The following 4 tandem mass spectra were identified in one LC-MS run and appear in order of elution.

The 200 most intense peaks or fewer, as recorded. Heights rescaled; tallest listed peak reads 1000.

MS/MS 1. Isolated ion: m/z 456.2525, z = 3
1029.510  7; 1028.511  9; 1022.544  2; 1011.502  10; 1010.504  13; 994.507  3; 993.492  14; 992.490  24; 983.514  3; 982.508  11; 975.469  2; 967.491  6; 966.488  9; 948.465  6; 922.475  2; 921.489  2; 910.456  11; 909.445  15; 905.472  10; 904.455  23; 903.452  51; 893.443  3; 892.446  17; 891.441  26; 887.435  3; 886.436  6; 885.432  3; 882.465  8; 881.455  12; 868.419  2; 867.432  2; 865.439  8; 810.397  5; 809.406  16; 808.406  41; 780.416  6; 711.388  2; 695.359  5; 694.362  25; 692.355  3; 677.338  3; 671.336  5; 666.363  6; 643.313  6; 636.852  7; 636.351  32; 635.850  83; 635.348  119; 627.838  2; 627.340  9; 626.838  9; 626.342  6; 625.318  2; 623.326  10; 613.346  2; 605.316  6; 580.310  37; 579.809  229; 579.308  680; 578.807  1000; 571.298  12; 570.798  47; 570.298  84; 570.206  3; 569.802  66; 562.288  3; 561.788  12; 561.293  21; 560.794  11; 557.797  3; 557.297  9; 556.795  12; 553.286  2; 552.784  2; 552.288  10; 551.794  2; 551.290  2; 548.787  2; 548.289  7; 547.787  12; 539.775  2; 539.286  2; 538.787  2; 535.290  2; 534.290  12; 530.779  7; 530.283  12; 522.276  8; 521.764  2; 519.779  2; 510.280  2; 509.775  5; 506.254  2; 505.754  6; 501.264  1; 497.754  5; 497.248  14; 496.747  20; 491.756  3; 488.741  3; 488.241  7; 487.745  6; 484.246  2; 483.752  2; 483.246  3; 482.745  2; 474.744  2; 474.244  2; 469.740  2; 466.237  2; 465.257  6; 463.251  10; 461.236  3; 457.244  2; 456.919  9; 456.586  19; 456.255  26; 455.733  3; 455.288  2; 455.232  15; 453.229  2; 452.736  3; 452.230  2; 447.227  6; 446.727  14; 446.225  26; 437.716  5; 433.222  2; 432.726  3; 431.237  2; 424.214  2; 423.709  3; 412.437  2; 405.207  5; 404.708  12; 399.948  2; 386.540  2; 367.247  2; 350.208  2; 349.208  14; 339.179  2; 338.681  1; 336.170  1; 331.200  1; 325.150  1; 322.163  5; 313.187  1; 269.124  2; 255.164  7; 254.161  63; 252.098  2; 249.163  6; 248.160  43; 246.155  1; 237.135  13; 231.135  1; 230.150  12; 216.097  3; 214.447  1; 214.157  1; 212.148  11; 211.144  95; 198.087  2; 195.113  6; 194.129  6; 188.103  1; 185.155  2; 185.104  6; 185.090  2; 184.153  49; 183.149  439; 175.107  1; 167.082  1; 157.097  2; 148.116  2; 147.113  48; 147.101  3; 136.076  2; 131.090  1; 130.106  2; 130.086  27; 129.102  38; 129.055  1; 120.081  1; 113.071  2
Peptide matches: {"PLPRPNGTANTTK": "99%"}
Mass error: -0.6 ppm
Share of listed intensity explained: 83%
Peak annotations:
m/z 578.81: y11 2+
m/z 579.31: y11 2+ iso1
m/z 183.15: a2
m/z 579.81: y11 2+ iso2
m/z 635.35: y12 2+
m/z 211.14: b2
m/z 570.30: y11-NH3 2+
m/z 635.85: y12 2+ iso1
m/z 569.80: y11-H2O 2+
m/z 254.16: internal-PR
m/z 903.45: y9
m/z 184.15: a2 iso1
m/z 147.11: y1
m/z 570.80: y11-NH3 2+ iso1
m/z 248.16: y2
m/z 129.10: y1-H2O
m/z 580.31: y11 2+ iso3
m/z 636.35: y12 2+ iso2
m/z 130.09: y1-NH3
m/z 456.26: precursor 3+
m/z 446.23: y4-NH3
m/z 904.46: y9 iso1
m/z 456.59: precursor 3+ iso1
m/z 349.21: y3
m/z 230.15: y2-H2O
m/z 530.28: y10 2+
m/z 571.30: y11-NH3 2+ iso2
m/z 534.29: y5
m/z 212.15: b2 iso1
m/z 623.33: internal-PRPNGT
m/z 463.25: y4
m/z 456.92: precursor 3+ iso2
m/z 626.84: y12-NH3 2+
m/z 627.34: y12-NH3 2+ iso1
m/z 522.28: internal-PRPNG
m/z 255.16: internal-PR iso1
m/z 636.85: y12 2+ iso3
m/z 626.34: y12-H2O 2+
m/z 447.23: y4-NH3 iso1
m/z 249.16: y2 iso1
m/z 465.26: internal-PRPN
m/z 509.78: b10 2+
m/z 692.36: y7
m/z 216.10: internal-NT
m/z 452.74: y9 2+ iso1
m/z 185.16: a2 iso2
m/z 551.79: b11-H2O 2+ iso1
m/z 510.28: b10 2+ iso1
m/z 452.23: y9 2+
m/z 269.12: internal-PNG
m/z 350.21: y3 iso1
m/z 535.29: y5 iso1
m/z 627.84: y12-NH3 2+ iso2
m/z 130.11: y1-H2O iso1
m/z 148.12: y1 iso1
m/z 521.76: y10-NH3 2+
m/z 551.29: b11-H2O 2+
m/z 198.09: internal-NT-H2O
m/z 367.25: internal-LPR
m/z 501.26: b10-NH3 2+
m/z 175.11: y3 2+
m/z 231.14: y2-NH3
m/z 331.20: y3-H2O
m/z 188.10: internal-NT-CO
m/z 131.09: y1-NH3 iso1

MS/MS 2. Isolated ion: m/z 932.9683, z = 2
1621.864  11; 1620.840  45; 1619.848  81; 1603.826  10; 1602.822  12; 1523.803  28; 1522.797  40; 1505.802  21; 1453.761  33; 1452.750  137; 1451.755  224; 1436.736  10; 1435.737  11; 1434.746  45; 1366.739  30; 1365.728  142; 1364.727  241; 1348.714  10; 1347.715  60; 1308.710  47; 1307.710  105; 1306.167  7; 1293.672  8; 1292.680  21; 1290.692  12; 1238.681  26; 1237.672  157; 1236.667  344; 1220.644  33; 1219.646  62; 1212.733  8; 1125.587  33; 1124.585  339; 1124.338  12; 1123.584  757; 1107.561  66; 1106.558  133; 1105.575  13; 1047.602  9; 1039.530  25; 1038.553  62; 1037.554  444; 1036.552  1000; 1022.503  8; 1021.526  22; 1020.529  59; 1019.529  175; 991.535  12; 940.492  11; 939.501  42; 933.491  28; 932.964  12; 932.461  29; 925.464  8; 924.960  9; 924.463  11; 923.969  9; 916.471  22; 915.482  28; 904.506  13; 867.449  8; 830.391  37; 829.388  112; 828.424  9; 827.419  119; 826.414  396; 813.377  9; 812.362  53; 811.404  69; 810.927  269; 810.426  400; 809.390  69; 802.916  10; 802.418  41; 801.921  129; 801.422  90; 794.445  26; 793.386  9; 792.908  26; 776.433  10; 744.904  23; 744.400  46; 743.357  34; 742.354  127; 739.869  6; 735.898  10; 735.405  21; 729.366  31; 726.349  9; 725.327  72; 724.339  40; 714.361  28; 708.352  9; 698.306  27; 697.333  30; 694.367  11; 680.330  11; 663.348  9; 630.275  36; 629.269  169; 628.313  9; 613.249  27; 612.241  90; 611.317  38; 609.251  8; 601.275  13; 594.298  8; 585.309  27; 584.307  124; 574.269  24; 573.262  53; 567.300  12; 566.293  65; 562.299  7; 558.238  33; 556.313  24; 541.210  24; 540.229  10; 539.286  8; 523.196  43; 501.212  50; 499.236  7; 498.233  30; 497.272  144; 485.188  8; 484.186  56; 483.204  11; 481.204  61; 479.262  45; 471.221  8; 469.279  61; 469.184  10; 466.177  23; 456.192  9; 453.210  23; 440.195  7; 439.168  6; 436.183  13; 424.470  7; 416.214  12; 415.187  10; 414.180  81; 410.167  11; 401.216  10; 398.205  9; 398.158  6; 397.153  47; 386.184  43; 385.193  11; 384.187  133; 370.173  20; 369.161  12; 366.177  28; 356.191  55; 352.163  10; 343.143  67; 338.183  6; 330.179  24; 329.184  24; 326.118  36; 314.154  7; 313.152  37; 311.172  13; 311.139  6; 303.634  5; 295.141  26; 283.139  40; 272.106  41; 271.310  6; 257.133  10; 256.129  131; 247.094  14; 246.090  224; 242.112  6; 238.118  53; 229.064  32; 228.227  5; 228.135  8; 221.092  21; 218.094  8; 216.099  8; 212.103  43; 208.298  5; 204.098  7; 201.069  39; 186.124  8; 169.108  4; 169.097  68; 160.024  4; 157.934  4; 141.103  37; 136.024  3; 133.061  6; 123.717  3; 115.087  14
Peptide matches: {"MNPASGALSPLPRPNGTAN": "98%"}
Mass error: -2.2 ppm
Share of listed intensity explained: 83%
Peak annotations:
m/z 1036.55: y10
m/z 1123.58: y11
m/z 1037.55: y10 iso1
m/z 810.43: y17 2+
m/z 826.41: y8
m/z 1236.67: y12
m/z 1124.59: y11 iso1
m/z 810.93: y17 2+ iso1
m/z 1364.73: y14
m/z 246.09: b2
m/z 1451.76: y15
m/z 1019.53: y10-NH3
m/z 629.27: b7
m/z 1237.67: y12 iso1
m/z 497.27: internal-PASGAL
m/z 1365.73: y14 iso1
m/z 1452.75: y15 iso1
m/z 1106.56: y11-NH3
m/z 384.19: internal-PASGA
m/z 256.13: internal-PAS
m/z 801.92: y17-NH3 2+
m/z 742.35: b8
m/z 827.42: y8 iso1
m/z 829.39: b9
m/z 1307.71: y13
m/z 612.24: b7-NH3
m/z 801.42: y17-H2O 2+
m/z 414.18: b4
m/z 1619.85: y17
m/z 725.33: b8-NH3
m/z 809.39: y8-NH3
m/z 169.10: internal-PA
m/z 343.14: b3
m/z 1107.56: y11-NH3 iso1
m/z 1219.65: y12-NH3
m/z 1038.55: y10 iso2
m/z 1020.53: y10-NH3 iso1
m/z 484.19: b5-NH3
m/z 812.36: b9-NH3
m/z 573.26: y6
m/z 238.12: internal-PAS-H2O
m/z 501.21: b5
m/z 397.15: b4-NH3
m/z 1308.71: y13 iso1
m/z 1620.84: y17 iso1
m/z 386.18: a4
m/z 212.10: internal-NP
m/z 939.50: y9
m/z 802.42: y17-NH3 2+ iso1
m/z 283.14: internal-NPA
m/z 1522.80: y16
m/z 724.34: b8-H2O
m/z 313.15: internal-PASG
m/z 141.10: internal-PA-CO
m/z 830.39: b9 iso1
m/z 630.28: b7 iso1
m/z 326.12: b3-NH3
m/z 743.36: b8 iso1
m/z 558.24: b6
m/z 1125.59: y11 iso2
m/z 1453.76: y15 iso2
m/z 1220.64: y12-NH3 iso1
m/z 229.06: b2-NH3
m/z 729.37: y7
m/z 1366.74: y14 iso2
m/z 1523.80: y16 iso1
m/z 714.36: a8
m/z 613.25: b7-NH3 iso1
m/z 1238.68: y12 iso2
m/z 1039.53: b11
m/z 574.27: y6 iso1
m/z 541.21: b6-NH3
m/z 329.18: internal-SGAL
m/z 1021.53: y10-NH3 iso2
m/z 1292.68: b13
m/z 370.17: internal-NPAS
m/z 247.09: b2 iso1
m/z 1105.58: y11-H2O
m/z 601.28: a7
m/z 932.96: precursor 2+
m/z 1602.82: y17-NH3
m/z 483.20: b5-H2O
m/z 385.19: internal-PASGA iso1
m/z 924.46: precursor-H2O 2+ iso1
m/z 415.19: b4 iso1
m/z 802.92: y17-NH3 2+ iso2
m/z 257.13: internal-PAS iso1
m/z 1603.83: y17-NH3 iso1
m/z 923.97: precursor-H2O 2+
m/z 828.42: y8 iso2
m/z 924.96: precursor-H2O 2+ iso2
m/z 867.45: y18 2+
m/z 1293.67: b13 iso1
m/z 218.09: a2
m/z 1022.50: b11-NH3
m/z 216.10: internal-ASG
m/z 925.46: precursor-H2O 2+ iso3
m/z 485.19: b5-NH3 iso1
m/z 562.30: y11 2+
m/z 204.10: y2
m/z 314.15: internal-PASG iso1
m/z 398.16: b4-NH3 iso1
m/z 133.06: y1

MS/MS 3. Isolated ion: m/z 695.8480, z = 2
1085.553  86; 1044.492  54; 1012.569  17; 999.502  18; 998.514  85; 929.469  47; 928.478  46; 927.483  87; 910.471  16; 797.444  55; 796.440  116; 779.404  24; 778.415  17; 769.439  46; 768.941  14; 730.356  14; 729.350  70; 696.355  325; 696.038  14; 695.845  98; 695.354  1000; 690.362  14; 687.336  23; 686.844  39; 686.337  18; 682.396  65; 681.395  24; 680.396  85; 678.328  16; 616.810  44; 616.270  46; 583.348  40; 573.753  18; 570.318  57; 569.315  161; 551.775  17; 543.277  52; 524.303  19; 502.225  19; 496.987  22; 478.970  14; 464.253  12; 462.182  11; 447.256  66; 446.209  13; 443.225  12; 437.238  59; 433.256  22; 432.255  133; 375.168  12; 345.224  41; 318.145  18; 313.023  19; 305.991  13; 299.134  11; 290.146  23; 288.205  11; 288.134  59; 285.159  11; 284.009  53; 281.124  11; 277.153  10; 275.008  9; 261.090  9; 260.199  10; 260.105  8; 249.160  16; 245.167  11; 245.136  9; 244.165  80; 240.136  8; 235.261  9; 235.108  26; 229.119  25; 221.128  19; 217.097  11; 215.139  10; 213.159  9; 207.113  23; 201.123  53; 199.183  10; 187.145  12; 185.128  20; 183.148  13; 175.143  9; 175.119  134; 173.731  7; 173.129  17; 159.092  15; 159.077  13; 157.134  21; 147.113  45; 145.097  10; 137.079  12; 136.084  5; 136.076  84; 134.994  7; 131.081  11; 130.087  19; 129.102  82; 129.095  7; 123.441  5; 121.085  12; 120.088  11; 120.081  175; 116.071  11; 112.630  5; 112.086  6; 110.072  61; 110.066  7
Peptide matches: {"GTFSAMNLHSGLR": "99%"}
Mass error: -0.6 ppm
Share of listed intensity explained: 37%
Peak annotations:
m/z 120.08: immonium F
m/z 569.32: y5
m/z 175.12: y1
m/z 432.26: y4
m/z 796.44: y7
m/z 695.85: precursor 2+
m/z 927.48: y8
m/z 1085.55: y10
m/z 998.51: y9
m/z 682.40: y6
m/z 110.07: immonium H
m/z 288.13: b3-H2O
m/z 570.32: y5 iso1
m/z 797.44: y7 iso1
m/z 543.28: y10 2+
m/z 928.48: y8 iso1
m/z 616.81: y11 2+
m/z 345.22: y3
m/z 686.84: precursor-H2O 2+
m/z 235.11: internal-FS
m/z 779.40: y7-NH3
m/z 687.34: precursor-NH3 2+
m/z 207.11: internal-FS-CO
m/z 433.26: y4 iso1
m/z 446.21: b5-H2O
m/z 159.08: b2
m/z 121.09: immonium F iso1
m/z 375.17: b4-H2O
m/z 217.10: internal-FS-H2O
m/z 288.21: y2
m/z 131.08: a2
m/z 112.09: immonium R-NH3

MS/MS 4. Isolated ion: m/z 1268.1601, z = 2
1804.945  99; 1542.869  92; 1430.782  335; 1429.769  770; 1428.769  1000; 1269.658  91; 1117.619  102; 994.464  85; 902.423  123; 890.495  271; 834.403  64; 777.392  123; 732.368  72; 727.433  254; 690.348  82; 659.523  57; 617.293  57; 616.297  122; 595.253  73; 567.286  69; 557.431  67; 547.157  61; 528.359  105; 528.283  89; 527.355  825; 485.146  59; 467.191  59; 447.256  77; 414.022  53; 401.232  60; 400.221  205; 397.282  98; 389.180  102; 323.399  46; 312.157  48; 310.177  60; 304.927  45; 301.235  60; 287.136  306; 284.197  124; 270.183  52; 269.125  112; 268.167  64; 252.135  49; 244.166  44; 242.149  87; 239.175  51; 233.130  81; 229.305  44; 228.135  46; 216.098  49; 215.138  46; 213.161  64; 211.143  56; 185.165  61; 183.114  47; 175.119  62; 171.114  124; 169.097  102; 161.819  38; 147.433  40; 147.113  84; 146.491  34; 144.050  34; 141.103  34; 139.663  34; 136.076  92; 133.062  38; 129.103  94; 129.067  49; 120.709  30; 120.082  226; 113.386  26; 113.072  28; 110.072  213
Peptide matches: {"ASQIQGFFDIPVDNLYAEPAVLK": "99%"}
Mass error: -0.0 ppm
Share of listed intensity explained: 68%
Peak annotations:
m/z 1428.77: y13
m/z 527.36: y5
m/z 1429.77: y13 iso1
m/z 1430.78: y13 iso2
m/z 287.14: b3
m/z 890.50: y8
m/z 727.43: y7
m/z 120.08: immonium F
m/z 400.22: b4
m/z 284.20: internal-AVL
m/z 171.11: internal-AV
m/z 269.13: b3-H2O
m/z 528.36: y5 iso1
m/z 169.10: internal-PA
m/z 1117.62: y10
m/z 129.10: y1-H2O
m/z 136.08: immonium Y
m/z 528.28: b5
m/z 242.15: internal-QI
m/z 994.46: b9
m/z 147.11: y1
m/z 732.37: b7
m/z 567.29: b6-H2O
m/z 213.16: internal-VL
m/z 268.17: internal-PAV
m/z 185.17: internal-VL-CO
m/z 467.19: internal-GFFD
m/z 211.14: internal-IP
m/z 216.10: internal-SQ
m/z 312.16: internal-PVD
m/z 228.14: internal-NL
m/z 141.10: internal-PA-CO

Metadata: In terms of species, the sample is from Homo sapiens. Fragmentation: HCD.